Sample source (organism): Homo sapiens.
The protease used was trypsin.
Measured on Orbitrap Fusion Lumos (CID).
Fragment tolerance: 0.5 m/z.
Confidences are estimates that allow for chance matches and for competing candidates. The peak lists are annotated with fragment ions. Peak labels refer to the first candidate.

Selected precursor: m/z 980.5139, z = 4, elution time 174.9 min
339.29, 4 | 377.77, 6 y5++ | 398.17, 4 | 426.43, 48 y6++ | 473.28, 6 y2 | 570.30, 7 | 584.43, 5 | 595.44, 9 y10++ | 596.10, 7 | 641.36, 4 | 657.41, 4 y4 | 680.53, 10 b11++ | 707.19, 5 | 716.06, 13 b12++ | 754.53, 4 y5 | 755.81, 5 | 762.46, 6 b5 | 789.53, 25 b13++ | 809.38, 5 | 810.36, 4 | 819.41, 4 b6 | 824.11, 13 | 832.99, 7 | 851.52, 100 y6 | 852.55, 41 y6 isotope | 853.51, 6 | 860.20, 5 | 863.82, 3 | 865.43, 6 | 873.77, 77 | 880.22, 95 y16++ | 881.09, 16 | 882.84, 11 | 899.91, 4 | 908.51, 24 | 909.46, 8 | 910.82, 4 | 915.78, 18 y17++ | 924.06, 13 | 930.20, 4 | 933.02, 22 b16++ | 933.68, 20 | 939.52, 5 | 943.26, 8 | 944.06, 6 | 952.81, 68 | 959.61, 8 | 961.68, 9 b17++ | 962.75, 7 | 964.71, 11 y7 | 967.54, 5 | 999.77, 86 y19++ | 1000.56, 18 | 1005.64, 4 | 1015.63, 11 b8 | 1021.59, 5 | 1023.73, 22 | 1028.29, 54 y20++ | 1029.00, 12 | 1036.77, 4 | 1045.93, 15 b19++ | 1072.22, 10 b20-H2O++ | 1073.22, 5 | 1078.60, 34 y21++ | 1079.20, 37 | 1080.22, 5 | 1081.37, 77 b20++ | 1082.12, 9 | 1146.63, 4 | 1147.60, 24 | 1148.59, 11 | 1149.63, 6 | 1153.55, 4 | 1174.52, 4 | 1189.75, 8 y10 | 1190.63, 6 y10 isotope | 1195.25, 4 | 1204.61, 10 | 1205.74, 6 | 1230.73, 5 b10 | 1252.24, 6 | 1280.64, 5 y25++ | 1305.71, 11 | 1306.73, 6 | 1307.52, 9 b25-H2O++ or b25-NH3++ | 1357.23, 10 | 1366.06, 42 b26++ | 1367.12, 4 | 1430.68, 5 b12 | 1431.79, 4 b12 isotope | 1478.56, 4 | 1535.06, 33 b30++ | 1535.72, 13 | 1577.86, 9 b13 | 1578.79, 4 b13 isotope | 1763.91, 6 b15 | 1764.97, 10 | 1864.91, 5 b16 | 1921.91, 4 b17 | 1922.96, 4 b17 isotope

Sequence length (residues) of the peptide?
Its length is 36 residues.

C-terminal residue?
Lysine, written K.

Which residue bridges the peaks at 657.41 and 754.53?
The step is 97.12; proline (P) has residue mass 97.05 and matches it.

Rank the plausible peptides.
(+229.16)-ETSTNGPVSQEAFSVTGPAAPGC(+57.02)VGVPGALPPPSPK(+229.16)
Estimated probability: 0.99
Lower-ranked matches: none

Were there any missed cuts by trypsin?
No.

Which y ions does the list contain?
y2, y4, y5, y6, y7, y10, y16, y17, y19, y20, y21 and y25.